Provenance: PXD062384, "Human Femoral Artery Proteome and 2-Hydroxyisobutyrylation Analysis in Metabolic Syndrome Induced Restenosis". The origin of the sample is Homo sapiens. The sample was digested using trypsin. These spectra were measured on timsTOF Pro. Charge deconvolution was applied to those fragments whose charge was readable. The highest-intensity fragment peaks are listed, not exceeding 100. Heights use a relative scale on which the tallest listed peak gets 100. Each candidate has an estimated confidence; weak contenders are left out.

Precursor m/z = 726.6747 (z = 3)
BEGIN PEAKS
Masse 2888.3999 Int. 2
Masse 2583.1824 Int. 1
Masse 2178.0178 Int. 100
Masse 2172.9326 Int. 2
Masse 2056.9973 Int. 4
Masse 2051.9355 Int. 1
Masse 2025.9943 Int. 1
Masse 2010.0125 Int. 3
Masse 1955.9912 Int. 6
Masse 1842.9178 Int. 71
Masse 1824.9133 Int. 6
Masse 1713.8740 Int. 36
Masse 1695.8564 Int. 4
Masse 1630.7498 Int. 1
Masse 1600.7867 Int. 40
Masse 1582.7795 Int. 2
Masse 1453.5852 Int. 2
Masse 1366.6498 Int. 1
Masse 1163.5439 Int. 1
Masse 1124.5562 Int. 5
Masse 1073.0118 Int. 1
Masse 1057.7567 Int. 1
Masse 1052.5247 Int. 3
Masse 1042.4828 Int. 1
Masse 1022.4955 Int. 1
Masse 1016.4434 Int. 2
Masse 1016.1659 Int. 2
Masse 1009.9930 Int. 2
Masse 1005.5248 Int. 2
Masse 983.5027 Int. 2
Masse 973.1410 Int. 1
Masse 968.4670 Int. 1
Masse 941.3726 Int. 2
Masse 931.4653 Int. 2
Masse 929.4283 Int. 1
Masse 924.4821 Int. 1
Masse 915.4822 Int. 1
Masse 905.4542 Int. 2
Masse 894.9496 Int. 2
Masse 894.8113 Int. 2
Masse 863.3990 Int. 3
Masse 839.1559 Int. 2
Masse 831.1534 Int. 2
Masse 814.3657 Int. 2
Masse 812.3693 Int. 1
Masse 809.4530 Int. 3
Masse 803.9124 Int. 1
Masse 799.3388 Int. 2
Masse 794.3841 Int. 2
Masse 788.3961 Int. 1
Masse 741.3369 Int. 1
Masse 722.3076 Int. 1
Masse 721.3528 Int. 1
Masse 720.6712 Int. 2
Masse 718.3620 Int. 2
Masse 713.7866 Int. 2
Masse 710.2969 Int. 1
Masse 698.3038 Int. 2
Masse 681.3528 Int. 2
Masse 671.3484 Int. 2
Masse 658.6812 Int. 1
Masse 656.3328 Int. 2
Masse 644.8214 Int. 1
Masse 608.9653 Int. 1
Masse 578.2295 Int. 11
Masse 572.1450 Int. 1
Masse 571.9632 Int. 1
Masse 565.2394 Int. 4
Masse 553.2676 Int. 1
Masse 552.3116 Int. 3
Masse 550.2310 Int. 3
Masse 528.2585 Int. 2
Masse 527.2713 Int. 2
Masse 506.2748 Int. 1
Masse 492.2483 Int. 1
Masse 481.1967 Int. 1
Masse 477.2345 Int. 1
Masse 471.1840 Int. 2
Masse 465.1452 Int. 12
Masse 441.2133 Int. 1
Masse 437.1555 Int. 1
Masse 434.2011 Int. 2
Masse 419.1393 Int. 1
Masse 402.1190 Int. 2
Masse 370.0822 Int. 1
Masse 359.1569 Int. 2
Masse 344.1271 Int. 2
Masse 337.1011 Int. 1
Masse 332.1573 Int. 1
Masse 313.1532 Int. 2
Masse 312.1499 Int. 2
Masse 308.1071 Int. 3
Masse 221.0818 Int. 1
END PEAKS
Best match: C[Cysteinyl]LELFSELAEDKENYKK, probability 90%
Modified residues: cysteinylation on C1
Mass error: +0.1 ppm
Matched intensity: 74%
Bond coverage: 12 of 16
Protein match: Heat shock protein HSP 90-beta (HSP90AB1, P08238)
Location: 412-428
Taxon: Homo sapiens
Order not shown by the fragments: F5-E7, N14-K16
Peak identities: a2 at 308.1071 | a3 at 437.1555 | b3 at 465.1452 | internal ELFS at 477.2345 | y8++ at 527.2713 | y4 at 552.3116 | y14+++ at 571.9632 | b4 at 578.2295 | y5 at 681.3528 | y12-H2O++ at 718.3620 | precursor-H2O+++ at 720.6712 | y6 at 809.4530 | y7 at 924.4821 | b7 at 941.3726 | b16++ at 1016.4434 | y9 at 1124.5562 | y13-H2O at 1582.7795 | y13 at 1600.7867 | y14-H2O at 1695.8564 | y14 at 1713.8740 | y15-H2O at 1824.9133 | y15 at 1842.9178 | y16 at 1955.9912 | precursor at 2178.0178